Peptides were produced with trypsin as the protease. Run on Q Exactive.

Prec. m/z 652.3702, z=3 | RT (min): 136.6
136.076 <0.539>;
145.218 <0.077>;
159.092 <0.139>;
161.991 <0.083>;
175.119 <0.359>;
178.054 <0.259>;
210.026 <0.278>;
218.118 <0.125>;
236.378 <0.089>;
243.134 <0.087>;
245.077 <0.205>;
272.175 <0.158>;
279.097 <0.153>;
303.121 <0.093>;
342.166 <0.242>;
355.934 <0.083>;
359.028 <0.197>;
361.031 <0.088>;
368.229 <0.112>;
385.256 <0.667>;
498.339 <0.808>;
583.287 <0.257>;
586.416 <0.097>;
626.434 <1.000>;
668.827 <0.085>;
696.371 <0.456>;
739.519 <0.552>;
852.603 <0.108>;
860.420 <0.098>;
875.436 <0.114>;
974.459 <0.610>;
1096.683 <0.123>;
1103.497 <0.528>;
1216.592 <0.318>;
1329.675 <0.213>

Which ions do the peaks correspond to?
y1 +R (175.119) | y3 +PL (385.256) | y4 +L (498.339) | y5 +K (626.434) | y6 +L (739.519) | y7 +L (852.603) | y9 +DE (1096.683) | b5 (583.287) | b6 +I (696.371) | b8 +YD (974.459) | b9 +E (1103.497) | b10 +L (1216.592) | b11 +L (1329.675) | y3-NH3 (368.229) | EL internal (243.134) | DE internal (245.077) | YD internal (279.097) | Y immonium (136.076)

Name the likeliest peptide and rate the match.
#1 [-17.0265]-QLRSDIYDELLKLPLR - near certain

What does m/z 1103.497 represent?
m/z 1103.497 is due to b9, that is, the first 9 residues (QLRSDIYDE), charge 1+.

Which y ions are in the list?
y1, y3, y4, y5, y6, y7 and y9.